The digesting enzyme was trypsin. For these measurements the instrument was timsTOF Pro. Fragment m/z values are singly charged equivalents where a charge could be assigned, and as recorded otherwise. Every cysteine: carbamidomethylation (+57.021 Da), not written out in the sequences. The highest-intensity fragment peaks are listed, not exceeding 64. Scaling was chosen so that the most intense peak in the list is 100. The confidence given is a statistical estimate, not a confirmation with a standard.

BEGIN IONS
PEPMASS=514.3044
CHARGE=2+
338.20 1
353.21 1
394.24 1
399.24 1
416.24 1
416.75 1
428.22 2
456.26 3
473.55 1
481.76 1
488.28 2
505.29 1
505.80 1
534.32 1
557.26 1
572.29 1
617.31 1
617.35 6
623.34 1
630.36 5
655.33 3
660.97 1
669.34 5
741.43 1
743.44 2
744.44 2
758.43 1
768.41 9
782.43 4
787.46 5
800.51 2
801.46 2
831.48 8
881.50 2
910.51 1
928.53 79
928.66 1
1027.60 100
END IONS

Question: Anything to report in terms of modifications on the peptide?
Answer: Yes, namely hydroxyisobutyrylation on K3.

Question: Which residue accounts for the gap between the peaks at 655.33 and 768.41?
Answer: A difference of 113.08 is observed; it matches leucine or isoleucine (L/I), residue mass 113.08.

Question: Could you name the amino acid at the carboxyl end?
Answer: K (lysine).

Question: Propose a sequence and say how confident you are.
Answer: VPK[hydroxyisobutyryl]DELIK
Confidence in the match: 90%
Lower-ranked matches: n/a

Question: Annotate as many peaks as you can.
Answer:
1027.60,p
928.53,y7
768.41,b6
831.48,y6
617.35,y5
669.34,PK[hydroxyisobutyryl]DEL internal
782.43,PK[hydroxyisobutyryl]DELI internal
655.33,b5
881.50,b7
572.29,K[hydroxyisobutyryl]DEL internal
416.24,y6++
910.51,y7-H2O

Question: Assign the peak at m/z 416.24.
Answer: m/z 416.24 = y6++; the last 6 residues (KDELIK), charge 2+.

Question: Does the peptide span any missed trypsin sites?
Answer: None were missed.

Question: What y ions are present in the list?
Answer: y5, y6 and y7.